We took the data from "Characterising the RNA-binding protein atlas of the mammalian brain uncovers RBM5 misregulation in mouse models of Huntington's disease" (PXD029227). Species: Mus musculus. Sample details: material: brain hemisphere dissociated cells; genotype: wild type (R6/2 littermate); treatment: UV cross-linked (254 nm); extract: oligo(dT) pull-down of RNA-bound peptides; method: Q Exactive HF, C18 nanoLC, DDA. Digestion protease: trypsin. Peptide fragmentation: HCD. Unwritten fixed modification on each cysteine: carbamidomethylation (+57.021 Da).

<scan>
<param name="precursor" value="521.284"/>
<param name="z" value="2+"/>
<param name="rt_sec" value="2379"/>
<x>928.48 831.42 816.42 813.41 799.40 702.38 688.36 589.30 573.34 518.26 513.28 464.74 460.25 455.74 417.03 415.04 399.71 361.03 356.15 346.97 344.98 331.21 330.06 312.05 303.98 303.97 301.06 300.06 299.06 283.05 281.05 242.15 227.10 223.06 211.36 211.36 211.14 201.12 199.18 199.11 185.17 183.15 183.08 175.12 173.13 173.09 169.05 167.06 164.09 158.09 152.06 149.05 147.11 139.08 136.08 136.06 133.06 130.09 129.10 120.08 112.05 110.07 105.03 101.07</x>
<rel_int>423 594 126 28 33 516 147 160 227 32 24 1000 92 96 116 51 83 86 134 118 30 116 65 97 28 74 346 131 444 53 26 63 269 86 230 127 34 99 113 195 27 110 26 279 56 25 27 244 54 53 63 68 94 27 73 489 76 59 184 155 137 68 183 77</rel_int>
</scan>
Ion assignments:
- y1, 175.12
- y3, 331.21
- y4, 460.25
- y5, 573.34
- y6, 702.38
- y7, 831.42
- y8, 928.48
- y8^2, 464.74
- b2, 211.14
- y1-NH3, 158.09
- y7-H2O, 813.41
- y8-H2O^2, 455.74
- a2, 183.15
- int(PEE), 356.15
Best hit: IPEELEGVR
Estimated confidence: 0.99
Calculated monoisotopic mass: 1040.5502 Da
Intensity explained: 40%
Backbone bonds with an ion: 7 of 8
Protein: Phosphatidylinositol 4-kinase alpha (Pi4ka, E9Q3L2)
Order not fixed by the main ion series: G7-V8